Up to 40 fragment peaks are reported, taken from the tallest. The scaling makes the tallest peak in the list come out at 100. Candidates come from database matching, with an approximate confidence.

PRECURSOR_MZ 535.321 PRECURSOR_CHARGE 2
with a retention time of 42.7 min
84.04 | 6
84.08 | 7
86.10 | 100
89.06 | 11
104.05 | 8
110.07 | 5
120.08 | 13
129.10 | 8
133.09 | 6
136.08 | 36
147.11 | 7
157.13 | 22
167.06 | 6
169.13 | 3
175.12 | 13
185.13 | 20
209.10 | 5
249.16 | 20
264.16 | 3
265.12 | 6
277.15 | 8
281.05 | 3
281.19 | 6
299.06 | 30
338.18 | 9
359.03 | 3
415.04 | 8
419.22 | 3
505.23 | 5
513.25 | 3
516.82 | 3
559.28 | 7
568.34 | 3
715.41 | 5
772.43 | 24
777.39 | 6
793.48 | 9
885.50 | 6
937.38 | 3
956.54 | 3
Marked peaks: immonium Q-NH3 at 84.04 | immonium L/I at 86.10 | immonium F at 120.08 | a2+ at 157.13 | b2+ at 185.13 | y2-NH3+ at 264.16 | y2+ at 281.19 | y5+ at 568.34 | y6+ at 715.41 | y7+ at 772.43 | y8+ at 885.50 | y9+ at 956.54
Assignment: LAIGFSTVQK(+6)
Certainty: near certain, 99%
Calculated mass: 1068.6275 Da; Intensity explained: 47%; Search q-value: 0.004; Measured neutral mass: 1068.627 Da

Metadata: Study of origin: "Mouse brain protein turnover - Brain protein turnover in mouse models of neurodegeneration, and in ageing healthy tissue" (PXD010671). Organism of origin: Mus musculus. Conditions of this sample: medium: heavy lysine (13C6-lysine) diet. Protein digestion was performed with trypsin. Spectra from Q Exactive, fragmentation method HCD.